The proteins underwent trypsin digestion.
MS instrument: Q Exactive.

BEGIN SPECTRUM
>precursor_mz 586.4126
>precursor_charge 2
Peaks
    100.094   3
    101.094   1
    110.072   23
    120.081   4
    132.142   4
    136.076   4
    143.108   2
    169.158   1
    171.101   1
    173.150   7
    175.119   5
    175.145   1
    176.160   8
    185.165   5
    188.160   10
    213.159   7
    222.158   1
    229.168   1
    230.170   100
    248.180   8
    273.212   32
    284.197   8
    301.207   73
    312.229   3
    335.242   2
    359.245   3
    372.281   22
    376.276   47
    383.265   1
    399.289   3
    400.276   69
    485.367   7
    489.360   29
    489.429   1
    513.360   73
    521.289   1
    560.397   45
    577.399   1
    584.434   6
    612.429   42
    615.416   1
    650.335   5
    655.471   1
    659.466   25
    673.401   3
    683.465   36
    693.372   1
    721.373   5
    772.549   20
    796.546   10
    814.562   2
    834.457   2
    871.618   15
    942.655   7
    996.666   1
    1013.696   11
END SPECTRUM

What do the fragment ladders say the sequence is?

Precursor (2+) at m/z 586.4126: neutral mass 1170.811 Da.

Start at 19.018 (water plus a proton) and follow the y series from the C-terminus:
y1 376.276: +357.258 = K(+229.16)
y2 489.360: +113.084 = L/I
y3 560.397: +71.037 = A
y4 659.466: +99.069 = V
y5 772.549: +113.083 = L/I
y6 871.618: +99.069 = V
Delta mass, final y ion to intact peptide (MH+): 300.20 = A with the terminal +229.16

The b ions, taken from the N-terminus, build up from a proton (1.007):
b1 301.207: +300.200 = A with the terminal +229.16
b2 400.276: +99.069 = V
b3 513.360: +113.084 = L/I
b4 612.429: +99.069 = V
b5 683.465: +71.036 = A
b6 796.546: +113.081 = L/I
From the last b ion to the whole peptide (MH+ - H2O): 357.26 = K(+229.16)

With a calculated mass of 1170.811 Da, [TMT6plex]-AVLVALK[TMT6plex] is the matched peptide. The ladders do not distinguish L from I.

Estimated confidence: 0.99
Interpreted peaks:
- internal VL-CO, 185.17
- internal VL, 213.16
- whole tag, 230.17
- a1, 273.21
- internal LVA, 284.20
- b1, 301.21
- internal VLV, 312.23
- y1-NH3, 359.25
- a2, 372.28
- y1, 376.28
- internal VLVA, 383.27
- b2, 400.28
- a3, 485.37
- y2, 489.36
- b3, 513.36
- y3, 560.40
- a4, 584.43
- b4, 612.43
- a5, 655.47
- y4, 659.47
- b5, 683.47
- y5, 772.55
- b6, 796.55
- y6, 871.62